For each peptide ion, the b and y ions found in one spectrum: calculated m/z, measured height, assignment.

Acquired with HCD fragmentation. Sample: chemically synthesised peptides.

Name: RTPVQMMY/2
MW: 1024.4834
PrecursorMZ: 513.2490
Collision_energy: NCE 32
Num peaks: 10
182.081 50 y1
227.642 3 b4(2+)
258.156 4 b2
291.672 17 b5(2+)
313.122 16 y2
357.192 3 b6(2+)
454.277 29 b4
582.336 98 b5
713.376 100 b6
844.417 38 b7

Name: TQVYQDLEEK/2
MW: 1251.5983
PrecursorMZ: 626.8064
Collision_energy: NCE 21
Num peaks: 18
147.113 3 y1
230.114 100 b2
276.155 5 y2
329.182 37 b3
405.198 5 y3
492.245 5 b4
512.253 2 y8(2+)
518.282 3 y4
576.283 5 y9(2+)
620.304 3 b5
633.309 8 y5
735.331 2 b6
761.368 12 y6
848.415 2 b7
924.431 47 y7
977.457 2 b8
1023.499 69 y8
1106.500 1 b9

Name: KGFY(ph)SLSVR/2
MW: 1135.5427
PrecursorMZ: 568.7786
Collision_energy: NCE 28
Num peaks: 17
175.119 13 y1
186.124 5 b2
274.187 3 y2
333.192 2 b3
361.219 7 y3
474.303 4 y4
476.220 8 y7(2+)
504.731 6 y8(2+)
561.336 9 y5
576.222 3 b4
663.254 1 b5
776.338 4 b6
804.365 15 y6
863.370 4 b7
951.434 21 y7
962.438 5 b8
1008.455 100 y8

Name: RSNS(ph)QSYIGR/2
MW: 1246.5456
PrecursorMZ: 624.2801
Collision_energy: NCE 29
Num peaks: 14
175.119 55 y1
232.140 58 y2
244.140 24 b2
345.224 24 y3
358.183 23 b3
508.288 32 y4
595.320 46 y5
723.378 100 y6
740.272 19 b6
903.336 20 b7
1004.420 8 y8
1016.420 45 b8
1073.441 22 b9
1091.452 21 y9

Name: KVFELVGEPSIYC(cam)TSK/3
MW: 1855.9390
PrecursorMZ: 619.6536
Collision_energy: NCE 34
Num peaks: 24
147.113 9 y1
228.171 3 b2
234.145 14 y2
329.647 2 y5(2+)
335.193 25 y3
358.721 2 b6(2+)
375.239 4 b3
478.231 86 y8(2+)
495.223 48 y4
500.279 2 b9(2+)
504.282 15 b4
600.337 3 b11(2+)
617.366 56 b5
658.286 100 y5
716.434 25 b6
771.371 46 y6
773.456 30 b7
858.403 84 y7
902.498 38 b8
955.455 78 y8
1084.498 2 y9
1086.583 5 b10
1141.519 8 y10
1199.667 1 b11

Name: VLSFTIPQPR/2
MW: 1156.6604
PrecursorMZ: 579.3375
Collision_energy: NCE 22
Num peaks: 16
213.160 49 b2
272.172 7 y2
300.192 15 b3
400.230 2 y3
429.745 2 y7(2+)
447.260 3 b4
473.261 8 y8(2+)
497.283 100 y4
529.803 5 y9(2+)
548.308 9 b5
610.367 19 y5
661.392 12 b6
711.415 36 y6
858.483 15 y7
945.515 65 y8
1058.599 2 y9

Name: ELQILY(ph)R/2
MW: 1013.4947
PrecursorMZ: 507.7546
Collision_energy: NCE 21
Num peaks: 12
175.119 4 y1
243.134 13 b2
322.662 1 y4(2+)
371.193 20 b3
386.691 31 y5(2+)
418.149 48 y2
443.233 4 y6(2+)
484.277 7 b4
531.233 100 y3
597.361 2 b5
644.317 78 y4
772.375 17 y5

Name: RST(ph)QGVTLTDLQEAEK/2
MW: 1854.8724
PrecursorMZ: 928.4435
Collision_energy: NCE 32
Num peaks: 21
147.113 59 y1
244.140 41 b2
276.155 57 y2
347.193 100 y3
425.154 23 b3
476.235 75 y4
553.213 13 b4
570.258 31 b10(2+)
604.294 27 y5
652.341 28 y12(2+)
709.303 92 b6
717.378 87 y6
755.351 17 b13(2+)
810.351 25 b7
832.405 39 y7
923.435 21 b8
1139.509 88 b10
1147.584 48 y10
1252.593 32 b11
1303.674 18 y12
1431.733 21 y13

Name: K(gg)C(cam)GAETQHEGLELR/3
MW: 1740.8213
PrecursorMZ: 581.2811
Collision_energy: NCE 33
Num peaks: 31
175.119 13 y1
288.203 41 y2
381.166 1 b6(2+)
403.176 10 b2
417.246 7 y3
427.230 37 y7(2+)
460.197 2 b3
491.259 2 y8(2+)
513.725 8 b8(2+)
530.330 5 y4
531.234 4 b4
541.783 15 y9(2+)
578.246 7 b9(2+)
587.351 73 y5
606.304 9 y10(2+)
641.823 10 y11(2+)
660.277 8 b5
663.299 2 b11(2+)
670.334 100 y12(2+)
716.394 69 y6
727.820 5 b12(2+)
750.349 71 y13(2+)
761.325 5 b6
853.453 53 y7
889.383 14 b7
981.511 11 y8
1082.559 10 y9
1211.601 4 y10
1212.506 2 b10
1282.639 1 y11
1339.660 2 y12

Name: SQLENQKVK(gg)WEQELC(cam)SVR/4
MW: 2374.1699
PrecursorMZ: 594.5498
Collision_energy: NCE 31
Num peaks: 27
175.119 12 y1
216.098 72 b2
261.129 6 y4(2+)
274.187 4 y2
317.671 6 y5(2+)
329.182 9 b3
361.219 31 y3
446.221 4 y7(2+)
521.250 100 y4
538.274 3 b12(3+)
603.782 3 y9(2+)
634.334 57 y5
639.992 6 y14(3+)
683.006 10 y15(3+)
720.700 23 y16(3+)
724.851 4 y10(2+)
734.360 3 b17(3+)
763.377 38 y6
774.385 4 y11(2+)
806.908 4 b12(2+)
838.433 11 y12(2+)
891.435 28 y7
902.462 5 y13(2+)
959.484 17 y14(2+)
1020.478 16 y8
1024.005 6 y15(2+)
1206.557 9 y9

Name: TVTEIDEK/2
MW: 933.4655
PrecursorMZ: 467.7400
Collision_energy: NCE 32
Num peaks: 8
147.113 22 y1
201.123 34 b2
276.155 27 y2
391.182 23 y3
504.266 24 y4
633.309 12 y5
734.357 100 y6
833.425 4 y7

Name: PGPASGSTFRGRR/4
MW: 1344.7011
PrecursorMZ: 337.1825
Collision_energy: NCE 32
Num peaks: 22
155.081 63 b2
175.119 77 y1
231.142 1 y5(3+)
252.134 8 b3
264.824 2 y6(3+)
293.835 3 y7(3+)
312.842 5 y8(3+)
323.171 11 b4
331.220 1 y2
341.853 9 y9(3+)
346.209 4 y5(2+)
365.532 4 y10(3+)
391.204 2 b12(3+)
396.733 6 y6(2+)
397.883 9 y11(3+)
416.890 2 y12(3+)
440.249 10 y7(2+)
468.760 33 y8(2+)
512.276 77 y9(2+)
547.794 100 y10(2+)
586.302 1 b12(2+)
596.321 1 y11(2+)